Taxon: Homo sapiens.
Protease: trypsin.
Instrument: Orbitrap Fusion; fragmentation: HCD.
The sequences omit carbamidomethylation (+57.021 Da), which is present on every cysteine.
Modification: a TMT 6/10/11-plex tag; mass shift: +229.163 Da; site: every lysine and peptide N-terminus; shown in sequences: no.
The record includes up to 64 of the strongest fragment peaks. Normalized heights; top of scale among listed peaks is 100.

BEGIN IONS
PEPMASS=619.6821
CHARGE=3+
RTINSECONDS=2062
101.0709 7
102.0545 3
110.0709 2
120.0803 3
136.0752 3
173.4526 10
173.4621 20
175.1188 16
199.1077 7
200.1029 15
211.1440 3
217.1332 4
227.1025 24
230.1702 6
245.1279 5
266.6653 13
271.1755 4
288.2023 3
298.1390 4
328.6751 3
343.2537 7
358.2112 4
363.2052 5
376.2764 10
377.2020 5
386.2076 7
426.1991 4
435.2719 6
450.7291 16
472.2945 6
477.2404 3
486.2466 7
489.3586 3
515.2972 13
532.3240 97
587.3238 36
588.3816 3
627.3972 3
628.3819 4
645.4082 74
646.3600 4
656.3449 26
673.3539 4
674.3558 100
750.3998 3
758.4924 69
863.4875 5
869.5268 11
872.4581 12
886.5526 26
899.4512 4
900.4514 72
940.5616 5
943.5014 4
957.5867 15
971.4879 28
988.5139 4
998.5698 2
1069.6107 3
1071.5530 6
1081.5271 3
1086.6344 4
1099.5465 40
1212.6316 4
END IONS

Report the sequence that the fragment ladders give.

Neutral precursor mass: 1856.024 Da, from m/z 619.6821 at charge 3+.

The y-ion series, read from the C-terminus, with a start of 19.018 (water plus a proton):
y1 175.1188: +156.1010 = R
y2 288.2023: +113.0835 = L/I
y3 435.2719: +147.0696 = F
y4 532.3240: +97.0521 = P
y5 645.4082: +113.0842 = L/I
y6 758.4924: +113.0842 = L/I
y7 886.5526: +128.0602 = Q
y8 957.5867: +71.0341 = A
y9 1086.6344: +129.0477 = E
Going from the last y ion to the whole peptide (MH+): 770.40 = a stretch of undetermined residues

Reading the b ions from the N-terminus, with a proton (1.007) as the start:
b1 343.2537: +342.2464 = L/I with the terminal +229.16
b2 472.2945: +129.0408 = E
b3 587.3238: +115.0293 = D
b4 674.3558: +87.0320 = S
b6 900.4514: +226.0956 = a gap, perhaps E + P
b7 971.4879: +71.0365 = A
b8 1099.5465: +128.0586 = Q
b9 1212.6316: +113.0851 = L/I

From b 674.3558, y 1086.6344 and the neutral mass: 97.05 = P

Matched to IEDSPEAQILPFLR, 1856.025 Da calc. Note that the steps do not separate L from I.

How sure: confident
Identified fragments: immonium Q = 101.0709, immonium E = 102.0545, immonium F = 120.0803, y1 = 175.1188, int PE-CO = 199.1077, int AQ = 200.1029, int LP = 211.1440, int PF-CO = 217.1332, int PE = 227.1025, intact tag = 230.1702, int PF = 245.1279, y4++ = 266.6653, y2-NH3 = 271.1755, y2 = 288.2023, int PEA = 298.1390, b1 = 343.2537, int LPF = 358.2112, int PEAQ = 426.1991, y3 = 435.2719, b2 = 472.2945, y4-NH3 = 515.2972, y4 = 532.3240, b3 = 587.3238, y5-NH3 = 628.3819, y5 = 645.4082, a4 = 646.3600, b4-H2O = 656.3449, b4 = 674.3558, y6 = 758.4924, y7-NH3 = 869.5268, a6 = 872.4581, y7 = 886.5526, b6 = 900.4514, y8-NH3 = 940.5616, y8 = 957.5867, b7 = 971.4879, y9-NH3 = 1069.6107, a8 = 1071.5530, b8-H2O = 1081.5271, y9 = 1086.6344, b8 = 1099.5465, b9 = 1212.6316